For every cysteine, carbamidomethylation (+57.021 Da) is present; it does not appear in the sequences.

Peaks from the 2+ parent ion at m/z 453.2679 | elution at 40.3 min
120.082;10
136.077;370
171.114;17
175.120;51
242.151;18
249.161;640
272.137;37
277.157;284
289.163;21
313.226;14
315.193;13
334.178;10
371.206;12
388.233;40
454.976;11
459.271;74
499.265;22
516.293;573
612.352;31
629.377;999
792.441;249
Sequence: IYLGAVNR - 0.99
Theoretical neutral mass: 904.5131 Da | Error: +9.0 ppm | Backbone bonds with an ion: 7 of 7 | From protein: Plexin-A4 (PLXNA4, Q9HCM2) | Protein's organism: Homo sapiens | Neutral mass: 904.521 Da
Ions assigned: 136.077 imm. Y | 171.114 LG internal | 175.120 y(1) | 242.151 LGA internal | 249.161 a(2) | 272.137 y(2)-NH3 | 277.157 b(2) | 289.163 y(2) | 315.193 y(6)(2+) | 334.178 YLG internal | 371.206 y(3)-NH3 | 388.233 y(3) | 459.271 y(4) | 499.265 y(5)-NH3 | 516.293 y(5) | 612.352 y(6)-NH3 | 629.377 y(6) | 792.441 y(7)

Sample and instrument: Source species: Homo sapiens. The spectra were recorded with HCD fragmentation.